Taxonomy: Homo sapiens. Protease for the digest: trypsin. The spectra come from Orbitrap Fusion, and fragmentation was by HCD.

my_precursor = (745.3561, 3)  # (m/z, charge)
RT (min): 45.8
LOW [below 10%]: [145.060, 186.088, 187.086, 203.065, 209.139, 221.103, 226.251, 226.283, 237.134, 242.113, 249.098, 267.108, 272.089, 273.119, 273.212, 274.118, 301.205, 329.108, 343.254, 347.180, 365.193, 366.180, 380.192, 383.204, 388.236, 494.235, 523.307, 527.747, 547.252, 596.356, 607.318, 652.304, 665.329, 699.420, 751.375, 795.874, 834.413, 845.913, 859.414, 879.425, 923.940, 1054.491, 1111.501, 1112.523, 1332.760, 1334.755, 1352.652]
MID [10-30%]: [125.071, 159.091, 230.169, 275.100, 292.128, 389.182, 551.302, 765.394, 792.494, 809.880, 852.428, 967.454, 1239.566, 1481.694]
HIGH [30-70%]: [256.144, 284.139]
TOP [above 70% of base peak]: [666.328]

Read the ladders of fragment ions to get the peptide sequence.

The precursor sits at m/z 745.3561 with charge 3+, so the neutral mass is 2233.046 Da.

b fragments, read from the N-terminus, starting with one proton (1.007):
b1 301.205: +300.198 = A with the terminal +229.16
b2 388.236: +87.031 = S
b3 551.302: +163.066 = Y
b4 666.328: +115.026 = D
b5 765.394: +99.066 = V
b6 852.428: +87.034 = S
b7 967.454: +115.026 = D
b8 1054.491: +87.037 = S
b9 1111.501: +57.010 = G
b10 1239.566: +128.065 = Q
b11 1352.652: +113.086 = L/I
b12 1481.694: +129.042 = E
Whole peptide (MH+, less water) minus the last b ion: 734.35 = an unassigned stretch

Putting the steps together: (tmt)-ASYDVSDSGQLE<734.35>. This is not a full sequence. L stands for leucine or isoleucine, which have the same mass.

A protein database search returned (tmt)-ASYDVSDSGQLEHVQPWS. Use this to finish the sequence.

734.35 = HVQPWS (calculated 734.350)
Its calculated mass is 2233.049 Da, and the precursor gives 2233.046.

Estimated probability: 0.99
Annotation: 666.328 = b4, 256.144 = internal PW-CO, 284.139 = internal PW, 765.394 = b5, 1481.694 = b12, 967.454 = b7, 159.091 = immonium W, 389.182 = y3, 230.169 = intact tag, 1239.566 = b10, 809.880 = b13(2+), 292.128 = y2, 551.302 = b3, 852.428 = b6, 365.193 = internal HVQ, 1352.652 = b11, 388.236 = b2, 267.108 = internal EH, 301.205 = b1, 237.134 = internal HV, 209.139 = internal HV-CO, 1054.491 = b8, 203.065 = internal SD, 380.192 = internal LEH, 1111.501 = b9, 273.119 = internal SGQ, 249.098 = internal EH-H2O, 859.414 = b14(2+), 494.235 = internal EHVQ, 523.307 = a3, 186.088 = internal GQ, 834.413 = b6-H2O, 273.212 = a1, 274.118 = y2-H2O, 145.060 = internal SG